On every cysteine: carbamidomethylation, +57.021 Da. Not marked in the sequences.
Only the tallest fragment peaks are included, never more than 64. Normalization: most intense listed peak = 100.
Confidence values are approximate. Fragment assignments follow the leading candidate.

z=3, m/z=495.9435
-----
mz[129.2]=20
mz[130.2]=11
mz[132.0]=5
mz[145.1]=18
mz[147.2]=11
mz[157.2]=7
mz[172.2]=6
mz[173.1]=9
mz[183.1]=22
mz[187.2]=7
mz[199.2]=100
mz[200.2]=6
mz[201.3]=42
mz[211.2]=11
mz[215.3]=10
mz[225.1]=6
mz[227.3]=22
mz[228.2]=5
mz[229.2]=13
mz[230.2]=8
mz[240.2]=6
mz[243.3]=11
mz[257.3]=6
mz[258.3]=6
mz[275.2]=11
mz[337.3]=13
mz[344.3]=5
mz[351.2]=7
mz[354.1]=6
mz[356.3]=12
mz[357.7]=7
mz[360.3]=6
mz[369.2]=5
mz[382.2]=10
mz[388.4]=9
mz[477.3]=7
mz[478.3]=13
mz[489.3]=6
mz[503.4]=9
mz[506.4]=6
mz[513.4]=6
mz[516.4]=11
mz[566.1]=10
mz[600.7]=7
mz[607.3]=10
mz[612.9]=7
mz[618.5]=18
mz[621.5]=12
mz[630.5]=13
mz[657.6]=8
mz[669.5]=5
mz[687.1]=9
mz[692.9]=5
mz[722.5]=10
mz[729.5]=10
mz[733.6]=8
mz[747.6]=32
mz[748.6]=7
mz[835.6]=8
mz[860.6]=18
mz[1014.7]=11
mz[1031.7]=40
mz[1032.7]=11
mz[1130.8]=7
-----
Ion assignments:
y1+: 147.2
y2+: 275.2
y3+: 388.4
y4+: 503.4
y5+: 618.5
y6+: 747.6
y7+: 860.6
y9+: 1031.7
y9++: 516.4
y10+: 1130.8
y10++: 566.1
y11++: 630.5
y12++: 687.1
b2+: 227.3
b3+: 356.3
y1-H2O+: 129.2
y2-H2O+: 257.3
y2-NH3+: 258.3
y6-H2O+: 729.5
y11-H2O++: 621.5
b7-NH3+: 722.5
a2+: 199.2
y6+ iso1: 748.6
y9+ iso1: 1032.7
What it could be:
- LIEVGNLEDDLKK	0.99
PTMs: none
Chemical formula: C65H112N16O23
Monoisotopic mass: 1484.8086 Da
Precursor mass error: +0.0 ppm
Matched intensity: 53%
Taxon: Deinococcus radiodurans
Observed mass: 1484.809 Da
Residues the ladder does not order: G5-N6

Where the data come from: The sample was sourced from Deinococcus radiodurans R1 = ATCC 13939 = DSM 20539. Experimental condition: strain: R1 (ATCC 13939); material: whole-cell lysate; genotype: wild type; treatment: 8-oxoG-modified RNA bait; medium: TGY; time: harvested at OD600 0.8; extract: RNA affinity pull-down eluate. Proteins were cut into peptides with trypsin. Fragmentation: HCD. Expect fragment mass errors of up to 0.5 m/z.